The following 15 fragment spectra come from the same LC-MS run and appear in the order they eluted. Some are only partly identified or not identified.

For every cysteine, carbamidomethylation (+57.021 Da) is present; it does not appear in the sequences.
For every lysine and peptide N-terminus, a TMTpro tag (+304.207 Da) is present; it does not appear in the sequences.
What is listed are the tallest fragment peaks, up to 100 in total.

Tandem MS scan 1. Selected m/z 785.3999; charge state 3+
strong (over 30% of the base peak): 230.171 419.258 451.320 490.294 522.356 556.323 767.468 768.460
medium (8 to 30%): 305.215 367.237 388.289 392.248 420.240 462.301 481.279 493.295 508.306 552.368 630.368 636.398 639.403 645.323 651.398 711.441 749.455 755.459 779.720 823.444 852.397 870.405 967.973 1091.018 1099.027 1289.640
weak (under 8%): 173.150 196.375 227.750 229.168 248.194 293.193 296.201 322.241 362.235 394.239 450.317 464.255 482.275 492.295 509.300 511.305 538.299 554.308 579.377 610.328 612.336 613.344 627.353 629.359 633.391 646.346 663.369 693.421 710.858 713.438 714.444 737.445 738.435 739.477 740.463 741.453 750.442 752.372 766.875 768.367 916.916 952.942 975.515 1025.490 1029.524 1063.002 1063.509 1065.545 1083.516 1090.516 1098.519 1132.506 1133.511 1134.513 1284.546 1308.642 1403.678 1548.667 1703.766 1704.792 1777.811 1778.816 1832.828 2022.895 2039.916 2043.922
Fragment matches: {"y1 +K": 451.320, "y2 +A": 522.356, "y3 +E": 651.398, "y5 +GD": 823.444, "y7 +NQ": 1065.545, "y10 +AGD": 1308.642, "y16 2+": 967.973, "b1 +D": 420.240, "b3 +SR": 663.369, "b6 +PSQ": 975.515, "b10": 1289.640, "b10 2+": 645.323, "b11 +N": 1403.678, "b14 2+ +QGD": 852.397, "b15 +E": 1832.828, "b15 2+": 916.916, "y3-H2O": 633.391, "b3-NH3": 646.346, "b7-NH3": 1029.524, "a1": 392.248, "prec-NH3 3+": 779.720, "whole tag": 305.215}
Proposed peptides:
- DSRPSQAAGDNQGDEAK - 0.99
Mods: only the fixed ones; Theoretical neutral mass: 2353.1755 Da; Precursor mass error: +1.0 ppm; Order not shown by the fragments: S2-R3, P4-Q6, A8-D10, G13-D14

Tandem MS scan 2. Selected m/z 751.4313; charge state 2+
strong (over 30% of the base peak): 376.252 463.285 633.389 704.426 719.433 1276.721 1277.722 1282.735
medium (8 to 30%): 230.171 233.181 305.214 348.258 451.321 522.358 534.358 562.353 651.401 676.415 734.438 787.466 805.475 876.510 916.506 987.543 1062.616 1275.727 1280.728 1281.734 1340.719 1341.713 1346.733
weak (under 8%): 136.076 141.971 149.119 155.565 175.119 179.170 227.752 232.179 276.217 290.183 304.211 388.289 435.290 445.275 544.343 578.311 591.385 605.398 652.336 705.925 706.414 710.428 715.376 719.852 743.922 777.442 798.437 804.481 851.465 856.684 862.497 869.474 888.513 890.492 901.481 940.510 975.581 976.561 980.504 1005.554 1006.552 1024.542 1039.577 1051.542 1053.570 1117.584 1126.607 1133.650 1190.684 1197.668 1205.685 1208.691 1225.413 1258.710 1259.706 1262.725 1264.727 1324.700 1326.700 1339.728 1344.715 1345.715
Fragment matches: {"y1 +K": 451.321, "y2 +A": 522.358, "y3 +E": 651.401, "y4 +M[Oxidation]": 798.437, "y5 +A": 869.474, "y6 +A": 940.510, "y7 +V": 1039.577, "y8 +S": 1126.607, "b1 +A": 376.252, "b2 +S": 463.285, "b3 +V": 562.353, "b4 +A": 633.389, "b5 +A": 704.426, "b6 +M[Oxidation]": 851.465, "b7 +E": 980.504, "b8 +A": 1051.542, "y4-CH4SO": 734.438, "y5-CH4SO": 805.475, "y6-CH4SO": 876.510, "y7-CH4SO": 975.581, "y8-CH4SO": 1062.616, "b2-H2O": 445.275, "b3-H2O": 544.343, "b6-CH4SO": 787.466, "b7-CH4SO": 916.506, "b8-CH4SO": 987.543, "a1": 348.258, "a2": 435.290, "a3": 534.358, "a4": 605.398, "prec-CH4SO 2+": 719.433, "whole tag": 305.214}
Proposed peptides:
- ASVAAM[Oxidation]EAK - 0.99
Mods: oxidation on M6; Theoretical neutral mass: 1500.8467 Da; Precursor mass error: +0.9 ppm; Order not shown by the fragments: none

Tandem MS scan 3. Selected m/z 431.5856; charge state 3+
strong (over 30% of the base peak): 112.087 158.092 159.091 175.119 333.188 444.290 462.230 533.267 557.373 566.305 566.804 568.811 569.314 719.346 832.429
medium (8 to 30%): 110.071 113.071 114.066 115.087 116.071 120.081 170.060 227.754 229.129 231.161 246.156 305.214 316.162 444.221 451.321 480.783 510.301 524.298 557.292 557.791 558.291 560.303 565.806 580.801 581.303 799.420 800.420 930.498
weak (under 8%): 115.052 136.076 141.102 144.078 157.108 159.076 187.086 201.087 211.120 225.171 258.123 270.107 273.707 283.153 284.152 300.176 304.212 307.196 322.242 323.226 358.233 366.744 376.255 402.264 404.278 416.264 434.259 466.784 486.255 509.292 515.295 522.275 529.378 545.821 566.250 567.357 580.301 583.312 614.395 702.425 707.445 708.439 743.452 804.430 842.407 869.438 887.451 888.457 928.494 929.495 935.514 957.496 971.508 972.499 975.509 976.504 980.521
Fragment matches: {"y1 +R": 175.119, "y2 +A": 246.156, "y3 +S": 333.188, "y4 +E": 462.230, "y5 +A": 533.267, "y6 +W": 719.346, "y7 +L": 832.429, "b1 2+ +R": 231.161, "b4 2+ +LWA": 416.264, "b5 2+ +E": 480.783, "b6 2+ +S": 524.298, "y1-H2O": 157.108, "y1-NH3": 158.092, "y2-NH3": 229.129, "y3-NH3": 316.162, "y4-H2O": 444.221, "b2-NH3": 557.373, "b3-NH3": 743.452, "b6-H2O 2+": 515.295, "int(SA)": 159.076, "int(AE)": 201.087, "int(WA)": 258.123, "imm R-NH3": 112.087, "imm W": 159.091, "whole tag": 305.214}
Proposed peptides:
- RLWAESAR - 0.99
Mods: only the fixed ones; Theoretical neutral mass: 1291.7322 Da; Precursor mass error: +2.2 ppm; Order not shown by the fragments: none

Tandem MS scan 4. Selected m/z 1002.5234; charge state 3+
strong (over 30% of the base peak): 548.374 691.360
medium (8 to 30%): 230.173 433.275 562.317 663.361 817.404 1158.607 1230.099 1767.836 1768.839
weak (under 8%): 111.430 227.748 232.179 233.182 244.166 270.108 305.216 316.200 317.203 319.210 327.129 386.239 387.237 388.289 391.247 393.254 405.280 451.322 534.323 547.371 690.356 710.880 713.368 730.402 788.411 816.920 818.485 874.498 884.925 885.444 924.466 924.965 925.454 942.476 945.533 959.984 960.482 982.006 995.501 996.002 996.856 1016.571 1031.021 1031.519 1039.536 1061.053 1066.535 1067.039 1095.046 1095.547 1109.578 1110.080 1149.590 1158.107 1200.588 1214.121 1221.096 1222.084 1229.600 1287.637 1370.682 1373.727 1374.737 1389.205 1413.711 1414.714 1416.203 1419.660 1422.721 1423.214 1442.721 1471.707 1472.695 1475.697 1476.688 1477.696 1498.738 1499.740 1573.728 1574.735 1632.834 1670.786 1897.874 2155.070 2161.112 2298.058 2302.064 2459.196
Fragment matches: {"y1 +K": 451.322, "y2 +P": 548.374, "y6": 874.498, "y7 +A": 945.533, "y8 +A": 1016.571, "y12": 1373.727, "y19 2+": 1061.053, "y20 2+ +P": 1109.578, "y21 2+ +P": 1158.107, "b1 +Q": 433.275, "b2 +E": 562.317, "b3 +E": 691.360, "b4 +P": 788.411, "b7 +PPG": 1039.536, "b10 2+ +PQR": 710.880, "b12 +PD": 1632.834, "b12 2+": 816.920, "b14 2+ +QS": 924.466, "b15 2+ +A": 959.984, "b16 2+ +A": 995.501, "b17 2+ +A": 1031.021, "b18 2+ +A": 1066.535, "b19 2+ +G": 1095.046, "b22 2+ +PGD": 1229.600, "y21-NH3 2+": 1149.590, "y22-NH3 2+": 1214.121, "b22-NH3 2+": 1221.096, "a1": 405.280, "a2": 534.323, "a3": 663.361, "prec-NH3 3+": 996.856, "int(PGD)": 270.108, "int(GPGD)": 327.129, "whole tag": 305.216, "b14 2+ 13C": 924.965, "b15 2+ 13C": 960.482, "b16 2+ 13C": 996.002, "b17 2+ 13C": 1031.519, "b19 2+ 13C": 1095.547, "y20 2+ 13C": 1110.080, "y21 2+ 13C": 1158.607, "y12 13C": 1374.737}
Proposed peptides:
- QEEPPPGPQRPDQSAAAAGPGDPK - 0.98
Mods: only the fixed ones; Theoretical neutral mass: 3004.5500 Da; Precursor mass error: -0.5 ppm; Order not shown by the fragments: P6-G7, P8-R10, P11-D12, Q13-S14, P20-D22

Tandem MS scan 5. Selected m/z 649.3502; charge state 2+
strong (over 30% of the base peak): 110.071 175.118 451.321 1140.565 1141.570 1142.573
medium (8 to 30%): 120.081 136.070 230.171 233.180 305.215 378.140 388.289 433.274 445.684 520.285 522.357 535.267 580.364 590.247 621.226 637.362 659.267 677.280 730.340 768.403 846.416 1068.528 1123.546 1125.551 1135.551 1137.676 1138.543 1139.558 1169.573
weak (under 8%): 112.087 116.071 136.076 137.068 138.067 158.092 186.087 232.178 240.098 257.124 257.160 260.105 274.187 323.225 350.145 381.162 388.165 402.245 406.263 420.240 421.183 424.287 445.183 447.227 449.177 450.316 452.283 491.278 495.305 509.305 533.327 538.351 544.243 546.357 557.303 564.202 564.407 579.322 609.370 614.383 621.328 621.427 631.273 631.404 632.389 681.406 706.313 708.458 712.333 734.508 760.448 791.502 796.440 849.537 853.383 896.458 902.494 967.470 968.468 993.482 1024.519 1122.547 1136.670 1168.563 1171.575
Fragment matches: {"y1 +R": 175.118, "y2 +V": 274.187, "y3 +Q": 402.245, "y7": 846.416, "b1 +F": 452.283, "b2 +G": 509.305, "b3 +Q": 637.362, "b4 +M": 768.403, "b5 +Q": 896.458, "b6 +Q": 1024.519, "y1-NH3": 158.092, "y2-NH3": 257.160, "a1": 424.287, "a3": 609.370, "imm R-NH3": 112.087, "imm F": 120.081, "whole tag": 305.215}
Proposed peptides:
- FGQMQQVR - 0.90
Mods: only the fixed ones; Theoretical neutral mass: 1296.6933 Da; Precursor mass error: -5.8 ppm; Order not shown by the fragments: none

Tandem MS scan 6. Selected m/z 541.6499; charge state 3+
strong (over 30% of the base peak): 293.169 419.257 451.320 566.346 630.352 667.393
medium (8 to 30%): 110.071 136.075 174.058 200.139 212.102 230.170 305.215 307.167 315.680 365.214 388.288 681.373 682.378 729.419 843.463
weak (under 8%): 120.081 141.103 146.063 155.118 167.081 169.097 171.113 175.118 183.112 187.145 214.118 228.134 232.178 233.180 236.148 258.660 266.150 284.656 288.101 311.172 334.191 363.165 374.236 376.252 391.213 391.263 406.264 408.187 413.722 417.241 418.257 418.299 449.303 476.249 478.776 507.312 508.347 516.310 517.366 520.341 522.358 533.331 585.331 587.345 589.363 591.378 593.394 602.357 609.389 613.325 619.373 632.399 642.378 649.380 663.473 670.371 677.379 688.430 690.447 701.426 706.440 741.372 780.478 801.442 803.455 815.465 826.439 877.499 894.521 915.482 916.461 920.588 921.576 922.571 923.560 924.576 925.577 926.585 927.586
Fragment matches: {"y1 +K": 451.320, "y2 +D": 566.346, "y3 +T": 667.393, "y4 +L": 780.478, "y5 +N": 894.521, "b1 +N": 419.257, "b2 +P": 516.310, "b3 +N": 630.352, "b4 +V": 729.419, "b5 +N": 843.463, "y3-H2O": 649.380, "y5-NH3": 877.499, "b3-NH3": 613.325, "b5-NH3": 826.439, "a1": 391.263, "a3": 602.357, "a4": 701.426, "a5": 815.465, "int(NL-CO)": 200.139, "int(PN)": 212.102, "int(NV)": 214.118, "int(NL)": 228.134, "int(PNV)": 311.172, "whole tag": 305.215}
Proposed peptides:
- NPNVNLTDK - 0.99
Mods: only the fixed ones; Theoretical neutral mass: 1621.9285 Da; Precursor mass error: -0.4 ppm; Order not shown by the fragments: none

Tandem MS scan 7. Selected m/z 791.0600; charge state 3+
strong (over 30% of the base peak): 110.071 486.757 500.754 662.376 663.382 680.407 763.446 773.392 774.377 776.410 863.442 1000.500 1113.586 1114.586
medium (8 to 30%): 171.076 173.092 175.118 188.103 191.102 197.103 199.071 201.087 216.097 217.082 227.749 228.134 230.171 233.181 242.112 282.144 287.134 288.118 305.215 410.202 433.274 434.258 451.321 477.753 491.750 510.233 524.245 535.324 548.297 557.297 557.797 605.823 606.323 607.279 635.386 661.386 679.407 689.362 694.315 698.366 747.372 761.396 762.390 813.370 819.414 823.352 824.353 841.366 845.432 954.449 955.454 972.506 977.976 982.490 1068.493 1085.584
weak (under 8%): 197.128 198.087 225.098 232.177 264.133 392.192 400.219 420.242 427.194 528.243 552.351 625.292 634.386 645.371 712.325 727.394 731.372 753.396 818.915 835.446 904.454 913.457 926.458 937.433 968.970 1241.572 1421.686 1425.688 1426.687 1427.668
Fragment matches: {"y2 +TA": 191.102, "b1 +E": 434.258, "b2 +N": 548.297, "b3 +L": 661.386, "b4 +D": 776.410, "b5 +S": 863.442, "b6 +H": 1000.500, "b6 2+": 500.754, "b7 +L": 1113.586, "b7 2+": 557.297, "b8 2+ +P": 605.823, "b12 2+": 818.915, "y2-H2O": 173.092, "y3-H2O": 287.134, "y3-NH3": 288.118, "y4-H2O": 400.219, "y12-NH3": 1241.572, "b5-H2O": 845.432, "b6-H2O": 982.490, "b6-H2O 2+": 491.750, "b15-NH3 2+": 968.970, "a5": 835.446, "a6": 972.506, "a7": 1085.584, "int(PPS-H2O)": 264.133, "int(PPS)": 282.144, "int(PPSQ)": 410.202, "int(PSQN)": 427.194, "int(PPSQN)": 524.245, "int(PSQNT)": 528.243, "int(PPSQNT)": 625.292, "imm H": 110.071, "whole tag": 305.215, "b7 2+ 13C": 557.797, "b8 2+ 13C": 606.323, "b7 13C": 1114.586}
Proposed peptides:
- ENLDSHLPPSQNTSELNTA - 0.99
Mods: only the fixed ones; Theoretical neutral mass: 2370.1624 Da; Precursor mass error: -1.8 ppm; Order not shown by the fragments: P9-N12, T13-N17, T18-A19

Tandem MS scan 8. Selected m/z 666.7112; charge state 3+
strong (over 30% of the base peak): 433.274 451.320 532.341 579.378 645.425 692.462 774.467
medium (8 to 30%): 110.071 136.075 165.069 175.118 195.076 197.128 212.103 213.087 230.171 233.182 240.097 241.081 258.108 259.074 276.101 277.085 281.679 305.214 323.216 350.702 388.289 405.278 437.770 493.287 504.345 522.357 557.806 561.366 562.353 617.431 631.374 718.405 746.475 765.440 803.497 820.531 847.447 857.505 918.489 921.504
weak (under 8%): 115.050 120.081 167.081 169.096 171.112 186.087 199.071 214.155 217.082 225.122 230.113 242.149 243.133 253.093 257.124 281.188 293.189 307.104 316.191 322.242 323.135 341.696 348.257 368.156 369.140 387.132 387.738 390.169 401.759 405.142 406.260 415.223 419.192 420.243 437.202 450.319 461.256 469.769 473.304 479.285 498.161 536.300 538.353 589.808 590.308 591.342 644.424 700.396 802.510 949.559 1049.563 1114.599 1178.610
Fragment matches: {"y1 +K": 451.320, "y2 +Q": 579.378, "y3 +L": 692.462, "y5 +EQ": 949.559, "b1 +Q": 433.274, "b2 +V": 532.341, "b3 +L": 645.425, "b4 +E": 774.467, "b5 +M[Oxidation]": 921.504, "b6 +Q": 1049.563, "b7 +E": 1178.610, "y2-H2O": 561.366, "y2-NH3": 562.353, "y2-NH3 2+": 281.679, "y4-H2O": 802.510, "y4-NH3": 803.497, "b5-CH4SO": 857.505, "a1": 405.278, "a2": 504.345, "a3": 617.431, "a4": 746.475, "int(QL-CO)": 214.155, "int(LE-H2O)": 225.122, "int(QE-CO)": 230.113, "int(QE-H2O)": 240.097, "int(QL)": 242.149, "int(LE)": 243.133, "int(QE)": 258.108, "int(EM[Oxidation]-H2O)": 259.074, "int(M[Oxidation]Q)": 276.101, "int(EM[Oxidation])": 277.085, "int(EM[Oxidation]Q-H2O)": 387.132, "int(LEM[Oxidation])": 390.169, "int(EM[Oxidation]Q)": 405.142, "whole tag": 305.214}
Proposed peptides:
- QVLEM[Oxidation]QEQLQK - 0.99
Mods: oxidation on M5; Theoretical neutral mass: 1997.1113 Da; Precursor mass error: +0.3 ppm; Order not shown by the fragments: none

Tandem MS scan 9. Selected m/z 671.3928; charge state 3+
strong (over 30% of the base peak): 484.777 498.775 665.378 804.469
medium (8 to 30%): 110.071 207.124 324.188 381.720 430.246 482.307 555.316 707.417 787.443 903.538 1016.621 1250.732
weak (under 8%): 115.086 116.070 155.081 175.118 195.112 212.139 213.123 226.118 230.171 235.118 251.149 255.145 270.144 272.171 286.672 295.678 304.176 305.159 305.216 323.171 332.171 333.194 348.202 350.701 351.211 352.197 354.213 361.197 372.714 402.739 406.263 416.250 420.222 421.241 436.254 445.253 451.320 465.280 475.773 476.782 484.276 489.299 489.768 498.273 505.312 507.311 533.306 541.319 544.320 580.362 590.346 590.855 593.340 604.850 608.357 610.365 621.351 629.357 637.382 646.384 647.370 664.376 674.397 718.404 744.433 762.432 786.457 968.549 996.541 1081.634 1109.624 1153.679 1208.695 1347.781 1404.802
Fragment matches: {"y1 +R": 175.118, "y2 +P": 272.171, "y4 +PL": 482.307, "y5 +Q": 610.365, "y6 +P": 707.417, "y6 2+": 354.213, "y7 +P": 804.469, "y7 2+": 402.739, "y8 +V": 903.538, "y9 +L": 1016.621, "y10 +H": 1153.679, "y11 +P": 1250.732, "y12 +P": 1347.781, "y12 2+": 674.397, "y13 +G": 1404.802, "b1 +T": 406.263, "b2 +T": 507.311, "b3 +T": 608.357, "b4 +G": 665.378, "b5 +P": 762.432, "b7 +PH": 996.541, "b7 2+": 498.775, "b8 +L": 1109.624, "b8 2+": 555.316, "b9 +V": 1208.695, "b9 2+": 604.850, "y2-NH3": 255.145, "y4-NH3": 465.280, "y5-NH3": 593.340, "y7-NH3": 787.443, "b2-H2O": 489.299, "b3-H2O": 590.346, "b4-H2O": 647.370, "b7-H2O 2+": 489.768, "a3": 580.362, "a4": 637.382, "a7": 968.549, "a8": 1081.634, "int(GP)": 155.081, "int(PP)": 195.112, "int(PH-CO)": 207.124, "int(PQ)": 226.118, "int(PH)": 235.118, "int(HL)": 251.149, "int(PPQ)": 323.171, "int(PPH)": 332.171, "int(PHL)": 348.202, "int(PPQP)": 420.222, "int(PQPL)": 436.254, "int(PPHL)": 445.253, "int(PPQPL)": 533.306, "int(PPHLV)": 544.320, "imm H": 110.071, "whole tag": 305.216}
Proposed peptides:
- TTTGPPHLVPPQPLPR - 0.99
Mods: only the fixed ones; Theoretical neutral mass: 2011.1539 Da; Precursor mass error: +1.3 ppm; Order not shown by the fragments: P13-L14

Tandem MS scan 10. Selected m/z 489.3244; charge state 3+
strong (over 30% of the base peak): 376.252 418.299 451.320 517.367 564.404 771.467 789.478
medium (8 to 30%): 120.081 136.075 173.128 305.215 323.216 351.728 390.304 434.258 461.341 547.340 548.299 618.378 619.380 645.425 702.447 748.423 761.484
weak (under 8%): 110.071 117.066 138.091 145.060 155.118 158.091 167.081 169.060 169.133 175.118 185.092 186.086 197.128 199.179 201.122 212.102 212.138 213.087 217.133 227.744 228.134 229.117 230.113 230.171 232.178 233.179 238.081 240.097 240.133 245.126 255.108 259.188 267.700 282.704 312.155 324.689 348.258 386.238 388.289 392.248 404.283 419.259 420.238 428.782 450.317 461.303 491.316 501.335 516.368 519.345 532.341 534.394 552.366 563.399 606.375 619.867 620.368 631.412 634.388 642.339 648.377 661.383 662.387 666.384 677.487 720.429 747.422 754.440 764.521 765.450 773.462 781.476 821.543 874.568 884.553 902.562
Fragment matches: {"y1 +K": 451.320, "y2 +L": 564.404, "y2 2+": 282.704, "y3 +I": 677.487, "y4 +S": 764.521, "y5 +G": 821.543, "b1 +L": 418.299, "b2 +V": 517.367, "b3 +Q": 645.425, "b4 +G": 702.447, "b5 +S": 789.478, "b6 +I": 902.562, "b5-H2O": 771.467, "b6-H2O": 884.553, "a1": 390.304, "a5": 761.484, "a6": 874.568, "int(GS-CO)": 117.066, "int(GS)": 145.060, "int(QG-CO)": 158.091, "int(SI-CO)": 173.128, "int(QG)": 186.086, "int(SI)": 201.122, "int(VQ)": 228.134, "whole tag": 305.215}
Proposed peptides:
- LVQGSILK - 0.99
Mods: only the fixed ones; Theoretical neutral mass: 1464.9525 Da; Precursor mass error: -0.8 ppm; Order not shown by the fragments: none

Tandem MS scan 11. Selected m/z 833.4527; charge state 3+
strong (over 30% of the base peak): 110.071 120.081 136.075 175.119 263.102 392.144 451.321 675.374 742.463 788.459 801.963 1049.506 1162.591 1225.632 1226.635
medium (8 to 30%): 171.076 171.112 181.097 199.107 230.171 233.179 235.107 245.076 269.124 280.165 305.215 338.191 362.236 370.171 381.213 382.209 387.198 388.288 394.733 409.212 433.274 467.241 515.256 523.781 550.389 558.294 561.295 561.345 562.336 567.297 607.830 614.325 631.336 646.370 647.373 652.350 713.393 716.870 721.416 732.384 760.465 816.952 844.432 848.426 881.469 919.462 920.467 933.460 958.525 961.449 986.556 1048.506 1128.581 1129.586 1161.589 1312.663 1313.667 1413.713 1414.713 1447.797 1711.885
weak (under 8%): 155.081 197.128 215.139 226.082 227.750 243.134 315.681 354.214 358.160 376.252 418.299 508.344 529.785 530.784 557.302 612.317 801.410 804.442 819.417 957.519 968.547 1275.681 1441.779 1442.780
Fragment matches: {"y1 +R": 175.119, "y3 +PD": 387.198, "y4 +Q": 515.256, "y5 +V": 614.325, "y6 +V": 713.393, "y7 +M": 844.432, "y8 +L": 957.519, "y10 +GN": 1128.581, "y11 +P": 1225.632, "y12 +S": 1312.663, "y13 +T": 1413.713, "b1 +Q": 433.274, "b3 +QN": 675.374, "b4 +L": 788.459, "b6 +PT": 986.556, "y3-NH3": 370.171, "b6-H2O": 968.547, "a3": 647.373, "a4": 760.465, "int(PGN)": 269.124, "int(PGNL)": 382.209, "int(PGNLMV)": 612.317, "whole tag": 305.215, "y8 13C": 958.525, "y10 13C": 1129.586, "y11 13C": 1226.635, "y12 13C": 1313.667}
Proposed peptides:
- QQNLPTVTSPGNLMVVQPDR - 0.99
Mods: only the fixed ones; Theoretical neutral mass: 2497.3283 Da; Precursor mass error: +3.2 ppm; Order not shown by the fragments: Q2-N3, P5-T6, G11-N12, P18-D19

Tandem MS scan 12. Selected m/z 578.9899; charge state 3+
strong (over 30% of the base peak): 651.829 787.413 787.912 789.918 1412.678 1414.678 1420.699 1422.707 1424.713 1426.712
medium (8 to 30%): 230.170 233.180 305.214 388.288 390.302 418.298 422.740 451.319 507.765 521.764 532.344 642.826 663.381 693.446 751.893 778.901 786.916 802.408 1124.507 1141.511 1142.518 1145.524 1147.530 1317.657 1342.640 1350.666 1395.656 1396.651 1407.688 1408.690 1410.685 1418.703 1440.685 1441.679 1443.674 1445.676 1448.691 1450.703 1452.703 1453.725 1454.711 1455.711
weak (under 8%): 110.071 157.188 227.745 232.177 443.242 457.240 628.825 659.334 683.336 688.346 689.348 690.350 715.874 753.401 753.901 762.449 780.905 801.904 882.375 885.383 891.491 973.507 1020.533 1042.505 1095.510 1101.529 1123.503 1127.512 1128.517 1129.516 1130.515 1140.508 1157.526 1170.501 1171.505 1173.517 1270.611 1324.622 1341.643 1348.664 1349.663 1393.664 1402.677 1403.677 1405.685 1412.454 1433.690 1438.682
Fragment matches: {"y1 +K": 451.319, "y3 +EL": 693.446, "y8": 1317.657, "y8 2+": 659.334, "b1 +L": 418.298, "b2 +N": 532.344, "b6": 1042.505, "a1": 390.302, "whole tag": 305.214}
Proposed peptides:
- LNEMSYELK - 0.75
- something unlisted - 0.25

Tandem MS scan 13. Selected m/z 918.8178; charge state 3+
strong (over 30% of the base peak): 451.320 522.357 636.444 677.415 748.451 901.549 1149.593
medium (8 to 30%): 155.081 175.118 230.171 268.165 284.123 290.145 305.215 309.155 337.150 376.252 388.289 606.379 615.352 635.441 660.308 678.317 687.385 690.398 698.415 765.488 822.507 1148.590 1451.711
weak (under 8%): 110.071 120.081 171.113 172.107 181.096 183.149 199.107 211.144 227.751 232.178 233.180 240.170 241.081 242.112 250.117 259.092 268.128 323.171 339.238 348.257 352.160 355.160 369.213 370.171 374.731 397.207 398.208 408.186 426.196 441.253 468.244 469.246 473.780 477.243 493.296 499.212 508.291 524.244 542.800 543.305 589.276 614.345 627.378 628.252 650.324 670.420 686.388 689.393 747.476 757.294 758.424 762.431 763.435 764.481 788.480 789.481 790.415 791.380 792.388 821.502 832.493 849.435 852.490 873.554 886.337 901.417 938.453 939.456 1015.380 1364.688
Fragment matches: {"y1 +R": 175.118, "y2 +D": 290.145, "y7": 791.380, "y8 +F": 938.453, "y10 +PI": 1148.590, "b2 +ST": 493.296, "b3 +I": 606.379, "b4 +A": 677.415, "b5 +A": 748.451, "imm F": 120.081, "whole tag": 305.215, "y7 13C": 792.388, "y8 13C": 939.456, "y10 13C": 1149.593}
Proposed peptides:
- STIAAPTSSALSSQPIFTTAIDDR - 0.90
Mods: only the fixed ones; Theoretical neutral mass: 2753.4408 Da; Precursor mass error: -3.3 ppm; Order not shown by the fragments: S1-T2, P6-Q14, P15-I16, T18-D22

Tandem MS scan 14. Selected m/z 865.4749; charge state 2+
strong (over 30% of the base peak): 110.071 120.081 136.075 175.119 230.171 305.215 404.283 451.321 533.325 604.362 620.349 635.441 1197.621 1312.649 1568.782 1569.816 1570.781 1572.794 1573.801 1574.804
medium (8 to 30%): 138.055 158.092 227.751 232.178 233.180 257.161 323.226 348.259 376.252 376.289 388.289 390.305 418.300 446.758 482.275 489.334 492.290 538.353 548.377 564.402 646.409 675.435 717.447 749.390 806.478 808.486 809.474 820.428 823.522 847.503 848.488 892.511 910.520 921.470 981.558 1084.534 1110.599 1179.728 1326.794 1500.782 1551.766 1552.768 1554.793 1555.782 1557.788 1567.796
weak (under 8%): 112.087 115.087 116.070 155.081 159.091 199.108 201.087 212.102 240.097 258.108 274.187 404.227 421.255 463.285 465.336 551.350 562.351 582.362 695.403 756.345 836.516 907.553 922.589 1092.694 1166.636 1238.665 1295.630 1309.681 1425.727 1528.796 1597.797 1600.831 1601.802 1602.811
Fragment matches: {"y1 +R": 175.119, "y2 +V": 274.187, "y3 +F": 421.255, "y4 +A": 492.290, "y5 +Q": 620.349, "y6 +E": 749.390, "y7 +A": 820.428, "y8 +T": 921.470, "y9 +Y": 1084.534, "y10 +L": 1197.621, "y11 +D": 1312.649, "b1 +L": 418.300, "b2 +D": 533.325, "b3 +L": 646.409, "b4 +Y": 809.474, "b5 +T": 910.520, "b6 +A": 981.558, "b7 +E": 1110.599, "b8 +Q": 1238.665, "b9 +A": 1309.681, "y1-NH3": 158.092, "y2-NH3": 257.161, "y3-NH3": 404.227, "y11-NH3": 1295.630, "b5-H2O": 892.511, "a1": 390.305, "imm R-NH3": 112.087, "imm F": 120.081, "imm Y": 136.075, "whole tag": 305.215}
Proposed peptides:
- LDLYTAEQAFVR - 0.99
Mods: only the fixed ones; Theoretical neutral mass: 1728.9371 Da; Precursor mass error: -1.1 ppm; Order not shown by the fragments: none

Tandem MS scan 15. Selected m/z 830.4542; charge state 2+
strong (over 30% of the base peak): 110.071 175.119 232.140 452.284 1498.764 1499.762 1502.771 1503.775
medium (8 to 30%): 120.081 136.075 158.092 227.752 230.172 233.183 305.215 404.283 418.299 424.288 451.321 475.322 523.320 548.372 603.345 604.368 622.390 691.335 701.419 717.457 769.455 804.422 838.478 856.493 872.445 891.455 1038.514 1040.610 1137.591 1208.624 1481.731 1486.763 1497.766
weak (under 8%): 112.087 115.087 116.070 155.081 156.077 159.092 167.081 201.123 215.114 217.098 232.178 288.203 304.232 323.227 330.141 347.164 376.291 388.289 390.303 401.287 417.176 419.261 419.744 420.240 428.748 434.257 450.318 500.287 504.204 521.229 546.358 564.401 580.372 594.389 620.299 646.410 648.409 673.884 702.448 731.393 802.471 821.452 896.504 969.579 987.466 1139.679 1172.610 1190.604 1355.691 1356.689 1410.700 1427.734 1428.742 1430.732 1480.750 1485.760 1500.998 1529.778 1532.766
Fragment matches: {"y1 +R": 175.119, "y2 +G": 232.140, "y3 +D": 347.164, "y5 +SS": 521.229, "y6 +V": 620.299, "y7 +A": 691.335, "y8 +I": 804.422, "y9 +S": 891.455, "y10 +F": 1038.514, "y11 +V": 1137.591, "y12 +A": 1208.624, "b1 +F": 452.284, "b2 +A": 523.320, "b3 +V": 622.390, "b4 +F": 769.455, "b5 +S": 856.493, "b6 +I": 969.579, "b7 +A": 1040.610, "b8 +V": 1139.679, "y1-NH3": 158.092, "y2-NH3": 215.114, "y3-NH3": 330.141, "y4-NH3": 417.176, "y5-NH3": 504.204, "y12-H2O": 1190.604, "b3-H2O": 604.368, "b5-H2O": 838.478, "a1": 424.288, "a3": 594.389, "prec-H2O 2+": 821.452, "imm R-NH3": 112.087, "imm F": 120.081, "whole tag": 305.215}
Proposed peptides:
- FAVFSIAVSSDGR - 0.99
Mods: only the fixed ones; Theoretical neutral mass: 1658.8953 Da; Precursor mass error: -0.9 ppm; Order not shown by the fragments: none

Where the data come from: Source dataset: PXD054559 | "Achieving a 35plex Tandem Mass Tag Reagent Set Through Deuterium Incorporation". Source organism: Homo sapiens. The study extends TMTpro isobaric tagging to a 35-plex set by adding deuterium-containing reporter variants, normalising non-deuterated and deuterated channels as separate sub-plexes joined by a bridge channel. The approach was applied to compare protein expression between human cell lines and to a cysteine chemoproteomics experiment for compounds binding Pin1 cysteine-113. Conditions of this sample: material: cells. Digestion: trypsin. How were the ions fragmented? By HCD.